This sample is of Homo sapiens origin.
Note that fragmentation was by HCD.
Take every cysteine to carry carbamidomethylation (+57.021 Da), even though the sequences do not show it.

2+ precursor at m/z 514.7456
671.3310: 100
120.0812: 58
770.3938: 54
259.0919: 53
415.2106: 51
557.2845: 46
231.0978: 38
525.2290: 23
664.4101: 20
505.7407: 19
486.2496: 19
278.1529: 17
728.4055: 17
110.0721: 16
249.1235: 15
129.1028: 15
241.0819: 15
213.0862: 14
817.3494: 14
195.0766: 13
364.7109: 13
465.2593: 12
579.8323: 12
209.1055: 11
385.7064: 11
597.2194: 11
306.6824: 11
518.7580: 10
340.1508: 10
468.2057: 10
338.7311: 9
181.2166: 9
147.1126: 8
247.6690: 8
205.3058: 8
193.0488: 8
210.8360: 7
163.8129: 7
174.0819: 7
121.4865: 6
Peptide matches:
- EEVNAAHMK 0.99
Modified residues: none
Error: +0.9 ppm
Intensity explained: 62%
From protein: P2X purinoceptor 1 (P2RX1, P51575)
Organism: Homo sapiens
Measured neutral mass: 1027.477 Da
Stretches of unproven order: none
Marked peaks:
671.3310: 100 = y6
120.0812: 58 = ?
770.3938: 54 = y7
259.0919: 53 = b2
415.2106: 51 = y3
557.2845: 46 = y5
231.0978: 38 = a2
525.2290: 23 = b5-H2O
664.4101: 20 = ?
505.7407: 19 = prec-H2O^2
486.2496: 19 = y4
278.1529: 17 = y2
728.4055: 17 = ?
110.0721: 16 = immonium H
249.1235: 15 = ?
129.1028: 15 = y1-H2O
241.0819: 15 = b2-H2O
213.0862: 14 = ?
817.3494: 14 = ?
195.0766: 13 = ?
364.7109: 13 = ?
465.2593: 12 = ?
579.8323: 12 = ?
209.1055: 11 = ?
385.7064: 11 = y7^2
597.2194: 11 = ?
306.6824: 11 = ?
518.7580: 10 = ?
340.1508: 10 = b3-H2O
468.2057: 10 = ?
338.7311: 9 = ?
181.2166: 9 = ?
147.1126: 8 = y1
247.6690: 8 = ?
205.3058: 8 = ?
193.0488: 8 = ?
210.8360: 7 = ?
163.8129: 7 = ?
174.0819: 7 = ?
121.4865: 6 = ?